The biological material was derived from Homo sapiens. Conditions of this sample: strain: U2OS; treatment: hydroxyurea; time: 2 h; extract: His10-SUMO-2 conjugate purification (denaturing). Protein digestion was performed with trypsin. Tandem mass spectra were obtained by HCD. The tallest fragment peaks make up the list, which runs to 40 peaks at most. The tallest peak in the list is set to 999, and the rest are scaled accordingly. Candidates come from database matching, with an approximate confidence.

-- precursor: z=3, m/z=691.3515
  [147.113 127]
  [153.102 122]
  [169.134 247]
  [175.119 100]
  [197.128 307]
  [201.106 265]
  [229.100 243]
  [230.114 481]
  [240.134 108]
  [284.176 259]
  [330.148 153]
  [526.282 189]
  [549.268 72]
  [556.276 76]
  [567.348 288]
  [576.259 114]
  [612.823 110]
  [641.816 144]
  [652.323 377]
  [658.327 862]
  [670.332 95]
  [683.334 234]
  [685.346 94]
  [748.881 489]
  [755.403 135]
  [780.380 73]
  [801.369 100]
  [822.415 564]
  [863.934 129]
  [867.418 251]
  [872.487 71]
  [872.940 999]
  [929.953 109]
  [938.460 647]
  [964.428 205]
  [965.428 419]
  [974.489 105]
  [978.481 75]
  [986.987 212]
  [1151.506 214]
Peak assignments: 175.12 [y1]; 567.35 [y4]; 284.18 [y4^2]; 641.82 [y11^2]; 748.88 [y13^2]; 822.42 [y14^2]; 872.94 [y15^2]; 938.46 [y16^2]; 986.99 [y17^2]; 658.33 [y17^3]; 197.13 [b2]; 683.33 [y12-H2O^2]; 863.93 [y15-H2O^2]; 929.95 [y16-NH3^2]; 978.48 [y17-NH3^2]; 169.13 [a2]; 685.35 [precursor-H2O^3]; 201.11 [internal PM-CO]; 229.10 [internal PM]; 330.15 [internal PMT]
Leading candidate: VPMTFITNSNGEVDHRVR (90%)
Modifications: none | Chemical formula: C88H142N28O28S | Precursor error: +2.8 ppm | Intensity explained: 65% | Bond coverage: 8 of 17 | Protein's organism: Homo sapiens | Observed mass: 2071.033 Da